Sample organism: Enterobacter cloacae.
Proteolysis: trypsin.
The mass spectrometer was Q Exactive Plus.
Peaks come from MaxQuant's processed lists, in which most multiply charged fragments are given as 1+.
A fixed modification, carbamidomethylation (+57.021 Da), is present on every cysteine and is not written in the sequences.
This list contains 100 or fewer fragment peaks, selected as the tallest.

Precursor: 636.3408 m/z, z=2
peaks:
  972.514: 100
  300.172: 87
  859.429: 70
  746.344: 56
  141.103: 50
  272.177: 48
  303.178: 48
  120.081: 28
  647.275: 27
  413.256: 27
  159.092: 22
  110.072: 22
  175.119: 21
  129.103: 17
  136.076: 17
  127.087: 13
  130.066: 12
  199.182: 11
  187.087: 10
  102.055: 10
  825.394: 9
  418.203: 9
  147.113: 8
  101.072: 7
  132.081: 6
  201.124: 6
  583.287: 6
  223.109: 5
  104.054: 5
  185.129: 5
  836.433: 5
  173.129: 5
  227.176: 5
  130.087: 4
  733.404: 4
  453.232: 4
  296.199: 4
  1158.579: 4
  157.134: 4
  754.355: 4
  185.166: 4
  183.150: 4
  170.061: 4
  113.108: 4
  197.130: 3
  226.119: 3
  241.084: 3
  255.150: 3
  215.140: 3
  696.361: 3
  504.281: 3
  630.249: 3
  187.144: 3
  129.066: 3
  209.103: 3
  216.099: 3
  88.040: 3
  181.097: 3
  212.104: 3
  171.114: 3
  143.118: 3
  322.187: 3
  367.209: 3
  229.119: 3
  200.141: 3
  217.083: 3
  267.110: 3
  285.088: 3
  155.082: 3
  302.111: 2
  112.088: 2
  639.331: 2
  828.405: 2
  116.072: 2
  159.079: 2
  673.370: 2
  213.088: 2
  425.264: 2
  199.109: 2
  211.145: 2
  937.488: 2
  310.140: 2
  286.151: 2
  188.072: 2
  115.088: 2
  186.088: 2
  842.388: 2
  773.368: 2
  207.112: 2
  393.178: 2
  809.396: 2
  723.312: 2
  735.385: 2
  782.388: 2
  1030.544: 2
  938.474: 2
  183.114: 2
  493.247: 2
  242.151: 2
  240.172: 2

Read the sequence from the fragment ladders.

The precursor has m/z 636.3408 and charge 2+, which gives a neutral mass of 1270.667 Da.

With water plus a proton (19.018) as the starting point, the y ladder from the C-terminus reads:
y1 175.119: +156.101 = R
y2 303.178: +128.059 = Q
y3 418.203: +115.025 = D
y5 647.275: +229.072 = perhaps D + N (order unknown)
y6 746.344: +99.069 = V
y7 859.429: +113.085 = L/I
y8 972.514: +113.085 = L/I
Step from the final y ion to the whole peptide (MH+): 299.16 = perhaps L/I + W (order unknown)

In the b series, reading runs from the N-terminus and begins at a proton (1.007):
b2 300.172: +299.165 = perhaps L/I + W (order unknown)
b3 413.256: +113.084 = L/I

Putting the steps together: {299.165}LLV{229.072}DQR. This is not a full sequence. Any L could be I.

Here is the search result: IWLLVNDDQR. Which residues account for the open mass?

299.165 Da is IW, whose residues add up to 299.163.
229.072 Da is ND, whose residues add up to 229.070.
The peptide's calculated mass is 1270.667 Da.

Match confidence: 0.99
Fragment ions: 88.04 -> imm D, 101.07 -> imm Q, 112.09 -> imm R-NH3, 159.09 -> imm W, 175.12 -> y1, 199.18 -> LL-CO internal, 227.18 -> LL internal, 272.18 -> a2, 286.15 -> y2-NH3, 300.17 -> b2, 303.18 -> y2, 413.26 -> b3, 418.20 -> y3, 630.25 -> y5-NH3, 647.28 -> y5, 746.34 -> y6, 859.43 -> y7, 972.51 -> y8